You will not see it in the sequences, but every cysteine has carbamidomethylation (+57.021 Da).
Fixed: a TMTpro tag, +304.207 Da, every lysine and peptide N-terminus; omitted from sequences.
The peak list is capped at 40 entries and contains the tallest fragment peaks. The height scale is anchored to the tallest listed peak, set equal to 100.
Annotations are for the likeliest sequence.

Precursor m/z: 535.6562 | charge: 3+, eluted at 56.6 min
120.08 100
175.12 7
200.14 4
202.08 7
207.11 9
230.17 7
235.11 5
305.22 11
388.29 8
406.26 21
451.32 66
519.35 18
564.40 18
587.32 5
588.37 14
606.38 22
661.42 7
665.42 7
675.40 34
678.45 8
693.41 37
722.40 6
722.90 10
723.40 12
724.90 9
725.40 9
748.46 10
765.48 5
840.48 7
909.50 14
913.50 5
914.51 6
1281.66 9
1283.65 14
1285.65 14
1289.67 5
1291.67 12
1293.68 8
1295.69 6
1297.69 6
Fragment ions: 451.32 -> y1+; 564.40 -> y2+; 678.45 -> y3+; 765.48 -> y4+; 406.26 -> b1+; 519.35 -> b2+; 606.38 -> b3+; 693.41 -> b4+; 840.48 -> b5+; 661.42 -> y3-NH3+; 748.46 -> y4-NH3+; 588.37 -> b3-H2O+; 675.40 -> b4-H2O+; 909.50 -> b6-H2O+; 665.42 -> a4+; 202.08 -> internal-SN; 207.11 -> internal-SF-CO; 235.11 -> internal-SF; 120.08 -> immonium F; 305.22 -> cleaved tag
Assignment: TLSSFSNLK
Assignment confidence: high, 99%
Modifications: only the fixed ones | Error: +2.3 ppm | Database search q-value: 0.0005 | Protein: Zinc finger protein 296 (ZNF296, Q8WUU4) | Location: 239-247 | Residues the ladder does not order: none

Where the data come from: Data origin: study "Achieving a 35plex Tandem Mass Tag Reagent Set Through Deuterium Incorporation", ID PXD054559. Sample species: Homo sapiens. The sample: material: cells. The sample was digested using trypsin. For these spectra the fragmentation method was HCD.